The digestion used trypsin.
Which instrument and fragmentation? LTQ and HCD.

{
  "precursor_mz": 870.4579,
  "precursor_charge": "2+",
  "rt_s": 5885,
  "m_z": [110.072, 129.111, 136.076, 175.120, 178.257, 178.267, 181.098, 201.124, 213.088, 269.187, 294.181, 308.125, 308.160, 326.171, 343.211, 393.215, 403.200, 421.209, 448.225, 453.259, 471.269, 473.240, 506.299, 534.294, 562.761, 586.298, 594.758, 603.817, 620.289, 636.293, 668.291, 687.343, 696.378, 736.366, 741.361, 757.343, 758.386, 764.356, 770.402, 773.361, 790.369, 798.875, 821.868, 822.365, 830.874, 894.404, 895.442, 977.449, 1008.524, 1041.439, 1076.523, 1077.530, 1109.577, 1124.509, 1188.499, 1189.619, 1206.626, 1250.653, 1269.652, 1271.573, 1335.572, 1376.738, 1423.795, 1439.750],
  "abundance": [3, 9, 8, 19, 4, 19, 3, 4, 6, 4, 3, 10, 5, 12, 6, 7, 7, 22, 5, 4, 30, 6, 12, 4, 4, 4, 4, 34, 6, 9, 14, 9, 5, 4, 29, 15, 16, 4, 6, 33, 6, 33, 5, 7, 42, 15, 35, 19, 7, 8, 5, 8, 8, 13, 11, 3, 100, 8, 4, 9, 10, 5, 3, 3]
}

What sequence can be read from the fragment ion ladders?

For precursor m/z 870.4579 and charge 2+: neutral mass 1738.901 Da.

y ladder as read from the C-terminus, with water plus a proton (19.018) as the base:
y1 175.120: +156.102 = R
y3 343.211: +168.091 = maybe A + P; order not shown
y4 471.269: +128.058 = Q
y5 586.298: +115.029 = D
y6 687.343: +101.045 = T
y7 758.386: +71.043 = A
y8 895.442: +137.056 = H
y9 1008.524: +113.082 = L/I
y10 1109.577: +101.053 = T
y11 1206.626: +97.049 = P
y13 1376.738: +170.112 = maybe A + V, or G + L/I; order not shown
Last y ion to MH+: 363.17 = a gap, not read here

Take a proton (1.007) as the start and read the b series from the N-terminus:
b2 201.124: +200.117 = maybe L/I + S, or T + V; order not shown
b4 421.209: +220.085 = maybe G + Y; order not shown
b5 534.294: +113.085 = L/I
b? 1269.652: +735.358 = a gap, not read here

The complement of y 1376.738 lies 163.05 from b 201.124: Y
The complement of y 1376.738 lies 57.03 from b 421.209: G

Reading, N- to C-terminus: {200.117}YGLPTLHATDQ{168.091}R (unresolved stretches are given as masses). Leu and Ile weigh the same, so both are written L.

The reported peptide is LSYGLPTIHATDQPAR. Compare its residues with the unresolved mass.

LS accounts for the 200.117 gap (calc. 200.116).
PA accounts for the 168.091 gap (calc. 168.090).
Its calculated mass is 1738.900 Da, and the precursor gives 1738.901.

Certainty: high
Fragment annotation: y1 = 175.120, y3 = 343.211, y4 = 471.269, y5 = 586.298, y6 = 687.343, y7 = 758.386, y8 = 895.442, y8^2+ = 448.225, y9 = 1008.524, y10 = 1109.577, y11 = 1206.626, y11^2+ = 603.817, y13 = 1376.738, y14^2+ = 770.402, b2 = 201.124, b4 = 421.209, b5 = 534.294, b12 = 1269.652, y4-H2O = 453.259, y7-NH3 = 741.361, b4-H2O = 403.200, a4 = 393.215, a5 = 506.299, SYG internal = 308.125, Imm-H = 110.072, Imm-Y = 136.076